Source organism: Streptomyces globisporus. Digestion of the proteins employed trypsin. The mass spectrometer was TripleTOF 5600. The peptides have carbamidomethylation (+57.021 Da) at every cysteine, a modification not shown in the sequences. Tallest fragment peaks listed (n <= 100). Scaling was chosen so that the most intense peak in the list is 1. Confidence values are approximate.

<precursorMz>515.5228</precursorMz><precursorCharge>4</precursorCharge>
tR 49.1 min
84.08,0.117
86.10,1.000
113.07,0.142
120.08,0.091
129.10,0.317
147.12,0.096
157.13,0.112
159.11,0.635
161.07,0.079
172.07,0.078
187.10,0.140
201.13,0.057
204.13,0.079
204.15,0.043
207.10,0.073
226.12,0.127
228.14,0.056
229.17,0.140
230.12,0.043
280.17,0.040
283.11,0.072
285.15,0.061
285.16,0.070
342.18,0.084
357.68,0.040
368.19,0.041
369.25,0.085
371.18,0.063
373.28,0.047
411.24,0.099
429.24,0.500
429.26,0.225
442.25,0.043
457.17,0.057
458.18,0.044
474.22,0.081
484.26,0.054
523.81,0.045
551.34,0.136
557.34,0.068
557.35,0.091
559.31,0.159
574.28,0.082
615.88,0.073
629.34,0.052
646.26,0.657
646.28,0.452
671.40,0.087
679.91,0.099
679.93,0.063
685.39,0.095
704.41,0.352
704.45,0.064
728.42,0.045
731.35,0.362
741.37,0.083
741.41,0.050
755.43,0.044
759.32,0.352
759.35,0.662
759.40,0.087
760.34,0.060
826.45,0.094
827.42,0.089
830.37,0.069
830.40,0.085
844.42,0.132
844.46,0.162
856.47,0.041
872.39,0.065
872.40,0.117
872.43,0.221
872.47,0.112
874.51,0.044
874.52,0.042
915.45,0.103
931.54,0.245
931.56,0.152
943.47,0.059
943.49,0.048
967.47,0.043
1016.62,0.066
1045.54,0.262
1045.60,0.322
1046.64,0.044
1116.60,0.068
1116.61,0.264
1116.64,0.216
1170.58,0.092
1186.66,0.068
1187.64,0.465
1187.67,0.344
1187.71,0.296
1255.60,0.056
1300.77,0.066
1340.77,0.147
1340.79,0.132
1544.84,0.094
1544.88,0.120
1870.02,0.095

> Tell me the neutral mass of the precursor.
That works out to 2058.062 Da: (m/z − 1.00728) × 4.

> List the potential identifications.
GMERGDLLAANGGIFKPQGK
Estimated confidence: high
Could also be: n/a

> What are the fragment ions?
imm K-NH3 84.08, imm L/I 86.10, imm F 120.08, y1-H2O 129.10, a2 161.07, y2-NH3 187.10, y2 204.13, y4 429.24, b4 474.22, y5 557.34, b6 646.26, y6 704.41, a7 731.35, b7 759.35, b8 872.43, y8 874.52, y9 931.54, b9 943.47, y10 1045.60, y11 1116.61, y12 1187.64

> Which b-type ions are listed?
b4, b6, b7, b8 and b9.

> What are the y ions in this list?
y2, y4, y5, y6, y8, y9, y10, y11 and y12.